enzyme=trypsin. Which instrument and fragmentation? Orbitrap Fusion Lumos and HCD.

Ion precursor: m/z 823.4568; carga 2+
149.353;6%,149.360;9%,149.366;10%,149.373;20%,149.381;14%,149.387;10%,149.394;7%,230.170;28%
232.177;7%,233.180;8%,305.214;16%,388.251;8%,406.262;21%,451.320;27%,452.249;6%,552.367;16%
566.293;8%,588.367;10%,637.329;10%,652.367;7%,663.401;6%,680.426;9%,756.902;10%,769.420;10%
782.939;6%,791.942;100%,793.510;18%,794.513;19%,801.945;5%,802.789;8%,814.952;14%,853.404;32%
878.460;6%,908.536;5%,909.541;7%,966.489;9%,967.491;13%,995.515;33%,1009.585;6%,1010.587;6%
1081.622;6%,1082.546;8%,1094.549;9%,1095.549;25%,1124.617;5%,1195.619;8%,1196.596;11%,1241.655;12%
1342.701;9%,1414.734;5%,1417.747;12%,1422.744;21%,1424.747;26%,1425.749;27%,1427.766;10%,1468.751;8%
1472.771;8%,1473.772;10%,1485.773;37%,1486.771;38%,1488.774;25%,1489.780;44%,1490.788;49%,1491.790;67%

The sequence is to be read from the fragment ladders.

Converting the precursor at m/z 823.4568 (2+) to neutral mass gives 1644.899 Da.

y ladder, starting at 19.018 for water plus a proton, read from the C-terminus:
y1 451.320: +432.302 = K(+304.21)
y2 552.367: +101.047 = T
y3 680.426: +128.059 = Q
y4 793.510: +113.084 = L/I
y5 908.536: +115.026 = D
y6 1009.585: +101.049 = T
Mass difference, last y ion to MH+: 636.32 = a gap of unknown composition

For the b series, read from the N-terminus and start from a proton (1.007):
b1 406.262: +405.255 = T with the terminal +304.21
b2 566.293: +160.031 = C(+57.02)
b3 637.329: +71.036 = A
b5 853.404: +216.075 = possibly D + T, or E + S
b6 966.489: +113.085 = L/I
b7 1094.549: +128.060 = Q
Taking water and the last b ion from MH+ leaves 533.35 = possibly K(+304.21) + T

We match the spectrum to [TMTpro]-TC[Carbamidomethyl]ATDLQTK[TMTpro], calculated mass 1644.900 Da. The steps do not tell L from I, so the letters chosen there are not shown by the ladders.

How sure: very strong
Ions assigned: 451.320 y1; 552.367 y2; 680.426 y3; 793.510 y4; 908.536 y5; 1009.585 y6; 406.262 b1; 566.293 b2; 637.329 b3; 853.404 b5; 966.489 b6; 1094.549 b7; 663.401 y3-NH3; 388.251 y4-H2O²⁺; 305.214 tag ion; 794.513 y4 M+1; 1010.587 y6 M+1